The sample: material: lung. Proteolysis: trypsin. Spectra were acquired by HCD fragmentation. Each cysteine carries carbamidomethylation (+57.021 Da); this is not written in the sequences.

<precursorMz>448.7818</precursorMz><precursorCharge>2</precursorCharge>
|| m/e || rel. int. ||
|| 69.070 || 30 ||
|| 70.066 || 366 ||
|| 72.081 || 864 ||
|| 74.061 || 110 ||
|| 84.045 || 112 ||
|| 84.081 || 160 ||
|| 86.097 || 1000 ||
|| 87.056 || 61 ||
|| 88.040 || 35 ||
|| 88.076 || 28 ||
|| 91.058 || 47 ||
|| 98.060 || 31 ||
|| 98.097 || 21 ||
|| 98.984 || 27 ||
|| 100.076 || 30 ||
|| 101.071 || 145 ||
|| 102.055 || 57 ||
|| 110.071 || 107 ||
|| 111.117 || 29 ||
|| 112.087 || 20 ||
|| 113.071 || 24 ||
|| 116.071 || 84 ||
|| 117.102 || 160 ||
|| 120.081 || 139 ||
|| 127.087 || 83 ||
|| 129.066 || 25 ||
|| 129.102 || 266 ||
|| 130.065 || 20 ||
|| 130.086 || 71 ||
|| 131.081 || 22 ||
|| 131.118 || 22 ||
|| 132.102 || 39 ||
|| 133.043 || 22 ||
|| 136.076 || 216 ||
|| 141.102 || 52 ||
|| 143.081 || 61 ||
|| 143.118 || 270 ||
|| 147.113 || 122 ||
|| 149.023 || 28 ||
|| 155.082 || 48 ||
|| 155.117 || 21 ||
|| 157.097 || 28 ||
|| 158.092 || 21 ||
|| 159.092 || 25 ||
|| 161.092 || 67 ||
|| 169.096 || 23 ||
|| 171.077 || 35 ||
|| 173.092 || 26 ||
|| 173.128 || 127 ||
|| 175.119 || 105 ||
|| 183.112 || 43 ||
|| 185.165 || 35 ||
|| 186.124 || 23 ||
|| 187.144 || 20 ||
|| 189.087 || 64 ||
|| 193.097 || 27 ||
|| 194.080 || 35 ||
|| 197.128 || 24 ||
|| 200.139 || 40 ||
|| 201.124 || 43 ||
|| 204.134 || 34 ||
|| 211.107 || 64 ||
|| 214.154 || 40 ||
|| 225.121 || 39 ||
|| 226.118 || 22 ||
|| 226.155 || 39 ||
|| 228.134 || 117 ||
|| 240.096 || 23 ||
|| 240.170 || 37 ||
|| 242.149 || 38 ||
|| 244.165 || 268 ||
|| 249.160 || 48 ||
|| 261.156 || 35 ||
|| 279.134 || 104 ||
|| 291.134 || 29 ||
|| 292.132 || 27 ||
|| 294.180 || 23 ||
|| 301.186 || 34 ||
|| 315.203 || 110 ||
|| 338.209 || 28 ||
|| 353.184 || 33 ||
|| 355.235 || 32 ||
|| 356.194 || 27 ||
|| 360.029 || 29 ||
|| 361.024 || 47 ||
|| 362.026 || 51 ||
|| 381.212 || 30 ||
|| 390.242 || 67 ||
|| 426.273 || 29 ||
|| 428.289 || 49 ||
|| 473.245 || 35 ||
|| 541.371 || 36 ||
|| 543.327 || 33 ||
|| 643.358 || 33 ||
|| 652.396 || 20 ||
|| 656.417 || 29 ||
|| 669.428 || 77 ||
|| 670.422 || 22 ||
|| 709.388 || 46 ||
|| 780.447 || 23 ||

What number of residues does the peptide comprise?
Its length is 8 residues.

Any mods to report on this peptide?
None.

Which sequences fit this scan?
VQQILAPK
Confidence: confident, 99%
Also possible: none found

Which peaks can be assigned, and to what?
70.066 → immonium P
72.081 → immonium V
84.045 → immonium Q-NH3
84.081 → immonium K-NH3
86.097 → immonium L/I
101.071 → immonium Q
129.102 → y1-H2O+
130.086 → y1-NH3+
141.102 → int. AP-CO
147.113 → y1+
169.096 → int. AP
200.139 → a2+
211.107 → b2-NH3+
214.154 → int. QI-CO
226.155 → y2-H2O+
228.134 → b2+
242.149 → int. QI
244.165 → y2+
315.203 → y3+
355.235 → int. QIL
356.194 → b3+
426.273 → int. QILA
428.289 → y4+
541.371 → y5+
652.396 → y6-NH3+
669.428 → y6+

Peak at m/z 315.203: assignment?
m/z: 315.203 | Ion: y3+ | Description: the last 3 residues (APK), charge 1+